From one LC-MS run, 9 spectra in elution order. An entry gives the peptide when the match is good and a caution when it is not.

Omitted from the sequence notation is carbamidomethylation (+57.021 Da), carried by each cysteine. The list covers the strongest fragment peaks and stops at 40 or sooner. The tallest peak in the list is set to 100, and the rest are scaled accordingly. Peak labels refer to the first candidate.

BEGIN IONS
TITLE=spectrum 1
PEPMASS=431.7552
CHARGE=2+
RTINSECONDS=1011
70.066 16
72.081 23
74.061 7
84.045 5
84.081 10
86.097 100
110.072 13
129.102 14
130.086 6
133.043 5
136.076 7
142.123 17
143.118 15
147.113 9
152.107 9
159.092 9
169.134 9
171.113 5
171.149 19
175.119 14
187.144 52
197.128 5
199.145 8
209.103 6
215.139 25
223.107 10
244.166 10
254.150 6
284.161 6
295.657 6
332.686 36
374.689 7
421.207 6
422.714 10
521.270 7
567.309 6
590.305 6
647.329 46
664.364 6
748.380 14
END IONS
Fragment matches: 147.11: y1 +K | 244.17: y2 +P | 567.31: y5 +PPE | 284.16: y5++ | 664.36: y6 +P | 332.69: y6++ | 199.15: b2 +VV | 129.10: y1-H2O | 130.09: y1-NH3 | 647.33: y6-NH3 | 171.15: a2 | 421.21: internal-PPPE | 70.07: P immonium | 72.08: V immonium | 84.05: E-H2O immonium | 84.08: K-NH3 immonium
Leading candidate: VVPPPEPK
Confidence in the match: tentative, 55%
Other candidates: none

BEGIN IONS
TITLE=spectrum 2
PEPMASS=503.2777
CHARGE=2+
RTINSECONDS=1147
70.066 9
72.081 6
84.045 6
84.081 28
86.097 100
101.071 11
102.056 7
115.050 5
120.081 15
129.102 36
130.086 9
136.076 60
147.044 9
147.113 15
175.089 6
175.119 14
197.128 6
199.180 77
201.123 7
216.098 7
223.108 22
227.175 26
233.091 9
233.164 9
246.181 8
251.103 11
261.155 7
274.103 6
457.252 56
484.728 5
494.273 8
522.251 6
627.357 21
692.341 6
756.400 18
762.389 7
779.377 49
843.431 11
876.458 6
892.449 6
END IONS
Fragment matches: 147.11: y1 +K | 246.18: y2 +V | 692.34: y6 | 779.38: y7 +S | 227.18: b2 +LL | 129.10: y1-H2O | 130.09: y1-NH3 | 199.18: a2 | 494.27: prec-H2O++ | 201.12: internal-LS | 72.08: V immonium | 84.05: E-H2O immonium | 84.08: K-NH3 immonium | 86.10: L/I immonium | 102.06: E immonium
Leading candidate: LLSTESEVK
Confidence in the match: fairly confident, 90%
Other candidates: none
Likely interfering peptide: YSEGLPGQR/2 at m/z 503.75, with 175.12: y1 | 251.10: b2 | 457.25: y4 | 627.36: y6 | 756.40: y7 | 843.43: y8

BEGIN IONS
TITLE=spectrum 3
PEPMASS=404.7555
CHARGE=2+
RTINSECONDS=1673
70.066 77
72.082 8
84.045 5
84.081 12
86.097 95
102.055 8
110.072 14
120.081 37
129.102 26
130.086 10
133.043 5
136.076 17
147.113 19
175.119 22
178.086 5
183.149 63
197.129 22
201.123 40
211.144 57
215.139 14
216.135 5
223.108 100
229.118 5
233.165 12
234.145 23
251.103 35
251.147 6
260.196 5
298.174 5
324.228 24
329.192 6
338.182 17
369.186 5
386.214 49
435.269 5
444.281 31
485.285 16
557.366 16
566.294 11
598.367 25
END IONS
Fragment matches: 147.11: y1 +K | 251.15: b2 +HL | 435.27: b4 +AL | 129.10: y1-H2O | 130.09: y1-NH3 | 84.08: K-NH3 immonium | 86.10: L/I immonium | 110.07: H immonium
Leading candidate: HLALINK
Confidence in the match: doubtful, 35%
Other candidates: PLLVPGGR (doubtful, 30%)
Different peptides fit this precursor.

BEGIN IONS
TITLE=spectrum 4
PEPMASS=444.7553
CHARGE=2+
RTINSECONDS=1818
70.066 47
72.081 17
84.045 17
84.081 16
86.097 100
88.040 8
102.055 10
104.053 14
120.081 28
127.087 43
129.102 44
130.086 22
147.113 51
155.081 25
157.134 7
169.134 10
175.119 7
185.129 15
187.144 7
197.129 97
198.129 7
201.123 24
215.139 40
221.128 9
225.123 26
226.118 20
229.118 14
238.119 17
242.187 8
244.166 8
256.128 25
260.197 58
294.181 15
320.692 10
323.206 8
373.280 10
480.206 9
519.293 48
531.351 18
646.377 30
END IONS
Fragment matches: 147.11: y1 +K | 260.20: y2 +L | 373.28: y3 +I | 531.35: y5 +GT | 646.38: y6 +D | 129.10: y1-H2O | 130.09: y1-NH3 | 242.19: y2-H2O | 225.12: b2-H2O | 102.06: a1 | 215.14: a2 | 84.05: E-H2O immonium | 84.08: K-NH3 immonium | 86.10: L/I immonium | 88.04: D immonium
Leading candidate: ELDGTILK
Confidence in the match: fairly confident, 95%
Other candidates: none

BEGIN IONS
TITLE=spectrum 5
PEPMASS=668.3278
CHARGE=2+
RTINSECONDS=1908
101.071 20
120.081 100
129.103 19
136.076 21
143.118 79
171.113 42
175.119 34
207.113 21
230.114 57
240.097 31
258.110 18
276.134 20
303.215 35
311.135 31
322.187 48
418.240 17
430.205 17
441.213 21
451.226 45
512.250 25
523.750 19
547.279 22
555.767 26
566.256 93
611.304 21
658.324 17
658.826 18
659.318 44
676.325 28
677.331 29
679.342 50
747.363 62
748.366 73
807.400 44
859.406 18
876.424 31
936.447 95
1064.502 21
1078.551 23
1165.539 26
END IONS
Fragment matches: nothing assigned
Leading candidate: unassigned

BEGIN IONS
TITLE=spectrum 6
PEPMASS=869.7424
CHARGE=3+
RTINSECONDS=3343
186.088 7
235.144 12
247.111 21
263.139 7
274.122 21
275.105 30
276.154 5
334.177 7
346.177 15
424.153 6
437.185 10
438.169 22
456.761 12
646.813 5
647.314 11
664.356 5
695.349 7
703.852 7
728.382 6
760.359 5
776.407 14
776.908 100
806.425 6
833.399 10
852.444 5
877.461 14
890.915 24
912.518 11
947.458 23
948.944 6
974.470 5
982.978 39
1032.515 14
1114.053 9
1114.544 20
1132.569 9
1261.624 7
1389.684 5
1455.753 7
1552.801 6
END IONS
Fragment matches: nothing assigned
Leading candidate: no confident match

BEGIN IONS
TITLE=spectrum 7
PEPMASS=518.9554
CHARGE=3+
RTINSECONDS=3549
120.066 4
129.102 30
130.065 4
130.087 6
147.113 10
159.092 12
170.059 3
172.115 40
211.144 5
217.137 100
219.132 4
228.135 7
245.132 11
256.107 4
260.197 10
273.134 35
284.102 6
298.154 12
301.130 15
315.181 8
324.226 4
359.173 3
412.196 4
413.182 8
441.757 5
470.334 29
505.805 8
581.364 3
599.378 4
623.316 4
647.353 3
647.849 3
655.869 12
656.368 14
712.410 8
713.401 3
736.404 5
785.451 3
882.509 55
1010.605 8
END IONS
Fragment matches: nothing assigned
Leading candidate: unknown

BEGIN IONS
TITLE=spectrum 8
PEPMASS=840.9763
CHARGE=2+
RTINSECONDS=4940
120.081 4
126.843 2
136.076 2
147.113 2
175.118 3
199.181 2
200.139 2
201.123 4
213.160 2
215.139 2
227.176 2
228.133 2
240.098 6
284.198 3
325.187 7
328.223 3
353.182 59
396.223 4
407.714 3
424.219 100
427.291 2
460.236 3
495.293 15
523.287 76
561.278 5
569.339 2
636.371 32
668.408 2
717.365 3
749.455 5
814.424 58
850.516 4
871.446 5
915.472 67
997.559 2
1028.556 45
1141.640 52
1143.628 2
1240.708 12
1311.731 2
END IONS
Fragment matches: nothing assigned
Leading candidate: none found

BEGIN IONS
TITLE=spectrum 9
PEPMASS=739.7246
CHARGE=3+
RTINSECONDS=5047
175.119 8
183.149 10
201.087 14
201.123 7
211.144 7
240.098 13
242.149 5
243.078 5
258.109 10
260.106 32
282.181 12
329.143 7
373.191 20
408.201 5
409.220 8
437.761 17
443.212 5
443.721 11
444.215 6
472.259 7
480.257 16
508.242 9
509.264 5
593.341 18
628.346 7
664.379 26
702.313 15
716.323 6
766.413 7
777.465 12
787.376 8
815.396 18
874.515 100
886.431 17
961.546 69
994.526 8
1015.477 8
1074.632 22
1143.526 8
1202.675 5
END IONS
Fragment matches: nothing assigned
Leading candidate: unidentified

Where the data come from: organism=Psylliodes chrysocephalus. Digestion was done with trypsin. Acquisition: HCD on Q Exactive.